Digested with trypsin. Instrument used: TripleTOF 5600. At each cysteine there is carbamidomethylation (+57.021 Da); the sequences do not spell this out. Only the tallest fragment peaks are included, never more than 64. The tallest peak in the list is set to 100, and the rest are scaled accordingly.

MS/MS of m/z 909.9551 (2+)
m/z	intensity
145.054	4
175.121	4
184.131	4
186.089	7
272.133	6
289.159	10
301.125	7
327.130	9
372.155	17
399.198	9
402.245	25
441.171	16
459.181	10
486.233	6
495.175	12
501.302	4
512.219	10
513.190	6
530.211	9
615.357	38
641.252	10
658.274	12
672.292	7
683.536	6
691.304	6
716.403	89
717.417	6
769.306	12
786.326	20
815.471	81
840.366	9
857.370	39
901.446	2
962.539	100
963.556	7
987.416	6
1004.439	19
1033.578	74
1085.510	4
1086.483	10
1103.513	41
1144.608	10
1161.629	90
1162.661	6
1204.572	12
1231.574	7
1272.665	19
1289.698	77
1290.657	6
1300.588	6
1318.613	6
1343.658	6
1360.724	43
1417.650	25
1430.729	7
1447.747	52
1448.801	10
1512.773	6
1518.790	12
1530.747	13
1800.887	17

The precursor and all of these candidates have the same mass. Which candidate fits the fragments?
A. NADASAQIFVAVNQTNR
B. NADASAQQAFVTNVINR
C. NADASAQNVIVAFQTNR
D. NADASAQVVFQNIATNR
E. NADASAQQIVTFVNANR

It is B, NADASAQQAFVTNVINR. Looking at matched b and y ions, we get 13 for A, 26 for B, 13 for C, 13 for D and 15 for E.

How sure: 0.99
Peak identities: 175.12 (y1), 186.09 (b2), 272.13 (y2-NH3), 289.16 (y2), 372.16 (b4), 399.20 (internal AQQA), 402.25 (y3), 441.17 (b5-H2O), 459.18 (b5), 512.22 (b6-H2O), 513.19 (b6-NH3), 530.21 (b6), 615.36 (y5), 641.25 (b7-NH3), 658.27 (b7), 716.40 (y6), 769.31 (b8-NH3), 786.33 (b8), 815.47 (y7), 857.37 (b9), 901.45 (prec-NH3^2), 962.54 (y8), 987.42 (b10-NH3), 1004.44 (b10), 1033.58 (y9), 1085.51 (b11-H2O), 1086.48 (b11-NH3), 1103.51 (b11), 1144.61 (y10-NH3), 1161.63 (y10), 1204.57 (b12), 1272.67 (y11-NH3), 1289.70 (y11), 1300.59 (b13-H2O), 1318.61 (b13), 1360.72 (y12), 1417.65 (b14), 1430.73 (y13-NH3), 1447.75 (y13), 1512.77 (b15-H2O), 1518.79 (y14), 1530.75 (b15)